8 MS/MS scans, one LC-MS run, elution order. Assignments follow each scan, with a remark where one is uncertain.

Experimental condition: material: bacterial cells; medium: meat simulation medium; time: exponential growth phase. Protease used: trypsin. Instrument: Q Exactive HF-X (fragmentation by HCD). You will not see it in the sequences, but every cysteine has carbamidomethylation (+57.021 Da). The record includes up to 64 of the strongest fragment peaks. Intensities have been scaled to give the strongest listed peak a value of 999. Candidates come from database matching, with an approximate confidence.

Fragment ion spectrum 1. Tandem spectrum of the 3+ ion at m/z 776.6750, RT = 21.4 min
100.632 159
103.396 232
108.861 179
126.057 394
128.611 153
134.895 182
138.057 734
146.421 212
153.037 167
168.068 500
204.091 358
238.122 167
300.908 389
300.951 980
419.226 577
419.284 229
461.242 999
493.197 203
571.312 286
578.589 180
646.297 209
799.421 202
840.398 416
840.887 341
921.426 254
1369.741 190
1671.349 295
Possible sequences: not identified
Neutral mass: 2327.003 Da

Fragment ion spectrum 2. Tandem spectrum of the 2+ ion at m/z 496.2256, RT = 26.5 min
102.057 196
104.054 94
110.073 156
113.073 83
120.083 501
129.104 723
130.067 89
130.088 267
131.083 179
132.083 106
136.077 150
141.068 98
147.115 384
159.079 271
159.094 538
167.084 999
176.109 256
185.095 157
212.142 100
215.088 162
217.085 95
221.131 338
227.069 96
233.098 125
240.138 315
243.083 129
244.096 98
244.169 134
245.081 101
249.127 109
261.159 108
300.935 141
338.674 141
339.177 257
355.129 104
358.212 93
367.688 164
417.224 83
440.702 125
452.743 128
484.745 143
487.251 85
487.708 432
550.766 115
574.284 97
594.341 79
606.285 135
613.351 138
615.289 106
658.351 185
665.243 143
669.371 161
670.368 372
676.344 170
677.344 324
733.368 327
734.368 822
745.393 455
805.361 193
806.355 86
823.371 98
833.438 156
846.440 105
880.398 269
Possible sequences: no reliable match
Neutral mass: 990.437 Da

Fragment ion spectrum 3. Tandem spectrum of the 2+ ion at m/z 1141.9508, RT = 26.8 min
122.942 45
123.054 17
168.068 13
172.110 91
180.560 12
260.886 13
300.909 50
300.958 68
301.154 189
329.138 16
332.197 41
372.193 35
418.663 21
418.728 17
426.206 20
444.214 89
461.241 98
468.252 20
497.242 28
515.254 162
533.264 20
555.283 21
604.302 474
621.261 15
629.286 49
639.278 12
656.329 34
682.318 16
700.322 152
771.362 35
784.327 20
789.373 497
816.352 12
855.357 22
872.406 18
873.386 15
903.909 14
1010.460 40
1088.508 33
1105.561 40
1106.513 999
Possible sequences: unassigned
Neutral mass: 2281.887 Da

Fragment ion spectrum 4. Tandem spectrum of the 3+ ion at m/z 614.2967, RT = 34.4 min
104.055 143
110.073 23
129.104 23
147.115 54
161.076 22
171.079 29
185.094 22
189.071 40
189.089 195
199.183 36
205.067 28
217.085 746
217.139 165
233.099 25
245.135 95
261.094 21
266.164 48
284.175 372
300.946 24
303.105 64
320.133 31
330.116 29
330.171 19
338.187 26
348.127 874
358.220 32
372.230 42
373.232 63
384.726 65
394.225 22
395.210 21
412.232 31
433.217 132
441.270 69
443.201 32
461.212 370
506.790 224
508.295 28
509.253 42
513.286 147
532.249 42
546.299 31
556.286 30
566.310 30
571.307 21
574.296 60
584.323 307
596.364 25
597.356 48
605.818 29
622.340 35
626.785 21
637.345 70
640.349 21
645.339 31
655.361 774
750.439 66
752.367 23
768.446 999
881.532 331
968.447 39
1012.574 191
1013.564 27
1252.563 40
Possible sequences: no confident match
Neutral mass: 1839.868 Da

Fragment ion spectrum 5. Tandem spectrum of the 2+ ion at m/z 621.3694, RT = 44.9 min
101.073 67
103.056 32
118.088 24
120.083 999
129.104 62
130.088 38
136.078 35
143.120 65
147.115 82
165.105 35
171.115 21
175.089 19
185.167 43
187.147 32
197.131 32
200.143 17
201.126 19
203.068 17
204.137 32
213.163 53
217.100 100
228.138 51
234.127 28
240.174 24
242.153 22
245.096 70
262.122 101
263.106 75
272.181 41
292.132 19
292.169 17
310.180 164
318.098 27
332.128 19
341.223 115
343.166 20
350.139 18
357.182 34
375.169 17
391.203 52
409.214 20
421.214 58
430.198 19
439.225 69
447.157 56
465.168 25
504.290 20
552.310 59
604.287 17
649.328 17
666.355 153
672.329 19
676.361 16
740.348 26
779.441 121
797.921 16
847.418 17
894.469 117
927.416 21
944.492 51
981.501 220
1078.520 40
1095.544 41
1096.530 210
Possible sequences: none found
Neutral mass: 1240.724 Da

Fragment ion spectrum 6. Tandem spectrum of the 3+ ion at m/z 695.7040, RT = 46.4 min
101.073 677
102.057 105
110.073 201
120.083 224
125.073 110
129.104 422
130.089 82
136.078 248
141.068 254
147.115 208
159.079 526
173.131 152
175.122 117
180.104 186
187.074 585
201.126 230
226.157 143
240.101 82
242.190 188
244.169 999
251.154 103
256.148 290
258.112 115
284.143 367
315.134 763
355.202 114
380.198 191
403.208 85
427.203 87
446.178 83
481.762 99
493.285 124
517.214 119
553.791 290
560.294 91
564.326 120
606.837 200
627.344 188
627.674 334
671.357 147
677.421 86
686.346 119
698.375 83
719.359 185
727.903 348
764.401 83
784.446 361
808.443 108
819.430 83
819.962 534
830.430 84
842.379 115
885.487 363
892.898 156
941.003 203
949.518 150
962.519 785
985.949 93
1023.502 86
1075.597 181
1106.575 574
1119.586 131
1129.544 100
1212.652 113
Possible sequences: no reliable match
Neutral mass: 2084.090 Da

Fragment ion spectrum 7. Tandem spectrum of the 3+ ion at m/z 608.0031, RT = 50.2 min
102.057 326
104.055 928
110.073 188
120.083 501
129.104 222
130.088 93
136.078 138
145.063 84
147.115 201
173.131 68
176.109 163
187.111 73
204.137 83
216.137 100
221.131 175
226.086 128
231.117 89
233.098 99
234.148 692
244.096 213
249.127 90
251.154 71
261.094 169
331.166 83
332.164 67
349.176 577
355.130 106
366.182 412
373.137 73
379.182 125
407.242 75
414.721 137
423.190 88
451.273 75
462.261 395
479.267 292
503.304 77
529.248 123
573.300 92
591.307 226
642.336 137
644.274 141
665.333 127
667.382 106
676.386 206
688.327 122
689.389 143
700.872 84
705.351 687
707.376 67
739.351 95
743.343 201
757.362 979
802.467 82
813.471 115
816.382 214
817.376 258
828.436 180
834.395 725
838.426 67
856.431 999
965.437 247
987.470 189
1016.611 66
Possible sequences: unidentified
Neutral mass: 1820.987 Da

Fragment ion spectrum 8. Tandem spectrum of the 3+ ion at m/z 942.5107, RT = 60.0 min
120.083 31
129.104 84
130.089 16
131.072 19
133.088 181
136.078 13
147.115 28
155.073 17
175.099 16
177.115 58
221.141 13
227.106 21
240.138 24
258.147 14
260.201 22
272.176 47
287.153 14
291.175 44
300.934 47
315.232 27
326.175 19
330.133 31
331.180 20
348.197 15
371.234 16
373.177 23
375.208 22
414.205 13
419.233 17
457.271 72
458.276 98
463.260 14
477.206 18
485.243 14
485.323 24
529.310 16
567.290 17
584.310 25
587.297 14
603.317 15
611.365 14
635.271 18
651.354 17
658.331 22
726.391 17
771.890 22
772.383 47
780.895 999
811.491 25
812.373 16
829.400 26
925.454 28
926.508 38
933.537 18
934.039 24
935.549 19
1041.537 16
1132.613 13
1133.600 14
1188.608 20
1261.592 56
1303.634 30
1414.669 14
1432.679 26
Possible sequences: unidentified
Neutral mass: 2824.510 Da